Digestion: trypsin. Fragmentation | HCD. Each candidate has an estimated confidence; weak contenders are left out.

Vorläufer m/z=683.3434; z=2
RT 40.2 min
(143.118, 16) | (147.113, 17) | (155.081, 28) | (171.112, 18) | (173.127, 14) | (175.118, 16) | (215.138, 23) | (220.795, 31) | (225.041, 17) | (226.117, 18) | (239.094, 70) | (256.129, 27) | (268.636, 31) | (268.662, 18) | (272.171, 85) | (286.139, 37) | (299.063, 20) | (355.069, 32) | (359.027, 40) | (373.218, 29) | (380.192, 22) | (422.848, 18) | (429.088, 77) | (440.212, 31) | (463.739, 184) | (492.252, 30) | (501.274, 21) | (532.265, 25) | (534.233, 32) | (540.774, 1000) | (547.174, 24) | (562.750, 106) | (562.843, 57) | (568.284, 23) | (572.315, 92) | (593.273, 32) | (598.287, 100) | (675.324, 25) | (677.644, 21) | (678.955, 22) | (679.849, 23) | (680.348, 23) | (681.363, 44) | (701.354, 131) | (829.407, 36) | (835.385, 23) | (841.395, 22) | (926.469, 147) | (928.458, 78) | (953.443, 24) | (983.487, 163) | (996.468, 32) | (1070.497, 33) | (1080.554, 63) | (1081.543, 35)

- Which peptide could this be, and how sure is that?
  1) LGDPGPQEAQTPR, 0.99

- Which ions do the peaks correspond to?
  143.118 (a2+), 155.081 (int(PG)), 171.112 (b2+), 175.118 (y1+), 226.117 (int(PQ)), 272.171 (y2+), 286.139 (b3+), 373.218 (y3+), 380.192 (int(PGPQ)), 440.212 (b5+), 463.739 (y8++), 492.252 (y9++), 501.274 (y4+), 532.265 (y10-NH3++), 540.774 (y10++), 572.315 (y5+), 598.287 (y11++), 701.354 (y6+), 829.407 (y7+), 926.469 (y8+), 983.487 (y9+)

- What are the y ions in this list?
  y1, y2, y3, y4, y5, y6, y7, y8, y9, y10 and y11.